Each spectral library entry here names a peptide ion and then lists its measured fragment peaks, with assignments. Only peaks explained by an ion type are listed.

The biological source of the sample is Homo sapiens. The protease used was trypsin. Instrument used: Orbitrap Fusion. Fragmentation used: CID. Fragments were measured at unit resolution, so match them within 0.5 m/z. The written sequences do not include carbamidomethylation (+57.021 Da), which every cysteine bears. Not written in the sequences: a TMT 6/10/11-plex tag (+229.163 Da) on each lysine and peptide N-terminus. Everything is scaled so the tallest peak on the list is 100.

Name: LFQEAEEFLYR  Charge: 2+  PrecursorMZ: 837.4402
[315.16,17%] "a1", [343.27,51%] "b1", [490.36,35%] "b2"
[598.23,66%] "y4", [618.27,36%] "b3", [619.15,14%] "b3 isotope"
[727.35,42%] "y5", [747.46,71%] "b4", [748.37,28%] "b4 isotope"
[800.50,27%] "b5-H2O", [818.42,22%] "b5", [819.50,13%] "b5 isotope"
[927.35,46%] "y7", [947.42,52%] "b6", [1039.42,17%] "y8-NH3"
[1056.62,15%] "y8", [1076.64,100%] "b7", [1077.57,77%] "b7 isotope"
[1167.53,17%] "y9-NH3", [1184.56,29%] "y9", [1223.72,38%] "b8"
[1331.65,59%] "y10", [1336.78,19%] "b9", [1499.66,16%] "b10"
Assignment confidence: 99%